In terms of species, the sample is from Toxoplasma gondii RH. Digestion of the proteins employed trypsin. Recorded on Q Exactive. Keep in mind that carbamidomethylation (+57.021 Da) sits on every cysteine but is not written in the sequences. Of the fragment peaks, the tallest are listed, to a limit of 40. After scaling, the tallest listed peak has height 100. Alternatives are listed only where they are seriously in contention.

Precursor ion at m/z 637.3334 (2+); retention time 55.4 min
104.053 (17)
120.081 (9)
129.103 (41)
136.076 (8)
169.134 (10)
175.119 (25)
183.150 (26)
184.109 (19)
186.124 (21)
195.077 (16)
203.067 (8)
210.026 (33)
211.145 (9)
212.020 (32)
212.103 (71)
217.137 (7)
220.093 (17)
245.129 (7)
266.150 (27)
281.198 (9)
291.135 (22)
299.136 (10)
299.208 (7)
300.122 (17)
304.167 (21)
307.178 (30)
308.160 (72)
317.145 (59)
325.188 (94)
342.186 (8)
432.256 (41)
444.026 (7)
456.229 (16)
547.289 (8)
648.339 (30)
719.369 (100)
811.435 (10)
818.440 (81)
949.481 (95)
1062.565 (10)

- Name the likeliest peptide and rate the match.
  NPIMVATDVASR
Match confidence: 0.99

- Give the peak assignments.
  719.369 is y7; 949.481 is y9; 325.188 is b3; 818.440 is y8; 308.160 is b3-NH3; 212.103 is b2; 432.256 is y4; 307.178 is b3-H2O; 648.339 is y6; 183.150 is internal PI-CO; 175.119 is y1; 184.109 is a2; 104.053 is imm(M); 456.229 is b4; 195.077 is b2-NH3; 1062.565 is y10; 211.145 is internal PI; 547.289 is y5; 342.186 is internal PIM